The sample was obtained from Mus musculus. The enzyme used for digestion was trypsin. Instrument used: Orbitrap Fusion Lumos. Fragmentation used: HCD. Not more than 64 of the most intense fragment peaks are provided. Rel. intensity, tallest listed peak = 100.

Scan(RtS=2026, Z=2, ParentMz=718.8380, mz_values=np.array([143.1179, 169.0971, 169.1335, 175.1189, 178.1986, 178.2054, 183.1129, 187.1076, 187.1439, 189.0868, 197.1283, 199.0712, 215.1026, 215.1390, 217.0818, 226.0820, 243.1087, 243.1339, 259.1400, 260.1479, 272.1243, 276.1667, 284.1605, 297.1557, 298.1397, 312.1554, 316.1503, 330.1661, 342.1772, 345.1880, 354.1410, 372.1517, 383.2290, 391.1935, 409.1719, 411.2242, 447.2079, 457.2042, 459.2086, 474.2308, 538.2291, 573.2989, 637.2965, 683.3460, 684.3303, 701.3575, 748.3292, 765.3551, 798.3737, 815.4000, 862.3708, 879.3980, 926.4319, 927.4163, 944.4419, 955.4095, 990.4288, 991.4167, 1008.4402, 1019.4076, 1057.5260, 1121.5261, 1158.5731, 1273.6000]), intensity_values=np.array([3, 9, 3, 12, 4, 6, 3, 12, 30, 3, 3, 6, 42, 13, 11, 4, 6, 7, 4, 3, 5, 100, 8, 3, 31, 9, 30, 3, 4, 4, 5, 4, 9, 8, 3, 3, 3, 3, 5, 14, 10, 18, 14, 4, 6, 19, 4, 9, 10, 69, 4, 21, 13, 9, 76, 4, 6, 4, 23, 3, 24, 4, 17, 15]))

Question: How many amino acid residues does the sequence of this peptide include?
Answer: Number of residues: 12.

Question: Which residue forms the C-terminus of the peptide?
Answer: Arginine, written R.

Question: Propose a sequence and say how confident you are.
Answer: {"VDTLENQVM(+15.99)DTR": "high"}

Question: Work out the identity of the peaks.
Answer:
- 175.1189: y1
- 276.1667: y2
- 391.1935: y3
- 538.2291: y4
- 637.2965: y5
- 765.3551: y6
- 879.3980: y7
- 1008.4402: y8
- 1121.5261: y9
- 215.1026: b2
- 316.1503: b3
- 259.1400: y2-NH3
- 474.2308: y4-CH4SO
- 573.2989: y5-CH4SO
- 701.3575: y6-CH4SO
- 748.3292: y6-NH3
- 815.4000: y7-CH4SO
- 862.3708: y7-NH3
- 944.4419: y8-CH4SO
- 990.4288: y8-H2O
- 991.4167: y8-NH3
- 1057.5260: y9-CH4SO
- 1158.5731: y10-CH4SO
- 1273.6000: y11-CH4SO
- 298.1397: b3-H2O
- 411.2242: b4-H2O
- 187.1076: a2
- 187.1439: int(TL-CO)
- 189.0868: int(DT-CO)
- 197.1283: int(TL-H2O)
- 199.0712: int(DT-H2O)
- 215.1390: int(TL)
- 217.0818: int(DT)
- 243.1087: int(NQ)
- 243.1339: int(LE)
- 312.1554: int(DTL-H2O)
- 330.1661: int(DTL)
- 342.1772: int(NQV)
- 354.1410: int(ENQ-H2O)
- 372.1517: int(ENQ)
- 459.2086: int(DTLE)

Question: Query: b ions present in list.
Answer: b2 and b3.

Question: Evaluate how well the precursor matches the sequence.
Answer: Since the calculated m/z is 718.8379, the error works out to +0.1 ppm.